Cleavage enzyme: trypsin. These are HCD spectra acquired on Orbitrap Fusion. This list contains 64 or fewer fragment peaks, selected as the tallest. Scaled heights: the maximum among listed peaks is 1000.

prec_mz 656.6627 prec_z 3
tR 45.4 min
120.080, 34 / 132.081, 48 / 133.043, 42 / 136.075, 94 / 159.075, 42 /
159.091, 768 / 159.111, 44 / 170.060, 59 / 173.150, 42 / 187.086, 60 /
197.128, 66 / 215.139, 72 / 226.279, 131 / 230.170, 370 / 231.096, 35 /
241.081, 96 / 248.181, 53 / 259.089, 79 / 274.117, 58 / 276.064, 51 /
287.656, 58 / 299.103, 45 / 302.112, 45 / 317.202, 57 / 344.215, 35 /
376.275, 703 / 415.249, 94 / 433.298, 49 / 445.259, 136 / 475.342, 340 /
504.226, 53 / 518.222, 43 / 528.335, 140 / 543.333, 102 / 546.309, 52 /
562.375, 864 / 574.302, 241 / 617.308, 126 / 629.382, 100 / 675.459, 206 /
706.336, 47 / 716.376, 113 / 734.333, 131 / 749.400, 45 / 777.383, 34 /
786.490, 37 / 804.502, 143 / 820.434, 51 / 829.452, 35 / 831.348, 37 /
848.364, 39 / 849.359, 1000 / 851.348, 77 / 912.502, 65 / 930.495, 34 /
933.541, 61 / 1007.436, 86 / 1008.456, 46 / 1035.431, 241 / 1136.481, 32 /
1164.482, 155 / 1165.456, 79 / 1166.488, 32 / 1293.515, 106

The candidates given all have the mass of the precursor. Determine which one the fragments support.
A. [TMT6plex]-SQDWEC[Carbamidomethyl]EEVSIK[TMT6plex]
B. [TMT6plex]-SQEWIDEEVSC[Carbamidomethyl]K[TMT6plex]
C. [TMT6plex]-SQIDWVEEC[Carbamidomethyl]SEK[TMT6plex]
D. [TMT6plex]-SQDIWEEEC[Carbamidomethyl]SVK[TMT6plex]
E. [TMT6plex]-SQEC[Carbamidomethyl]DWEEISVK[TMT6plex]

Answer: E

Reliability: 99%
Fragment annotation:
| m/z | ion |
|---|---|
| 133.043 | imm. C(cam) |
| 159.091 | imm. W |
| 230.170 | intact tag |
| 231.096 | int(EE-CO) |
| 241.081 | int(EE-H2O) |
| 259.089 | int(EE) |
| 274.117 | int(DW-CO) |
| 276.064 | int(C[Carbamidomethyl]D) |
| 302.112 | int(DW) |
| 317.202 | b1 |
| 376.275 | y1 |
| 445.259 | b2 |
| 475.342 | y2 |
| 546.309 | a3 |
| 562.375 | y3 |
| 574.302 | b3 |
| 675.459 | y4 |
| 706.336 | a4 |
| 734.333 | b4 |
| 786.490 | y5-H2O |
| 804.502 | y5 |
| 831.348 | b5-H2O |
| 849.359 | b5 |
| 933.541 | y6 |
| 1035.431 | b6 |
| 1136.481 | a7 |
| 1164.482 | b7 |
| 1293.515 | b8 |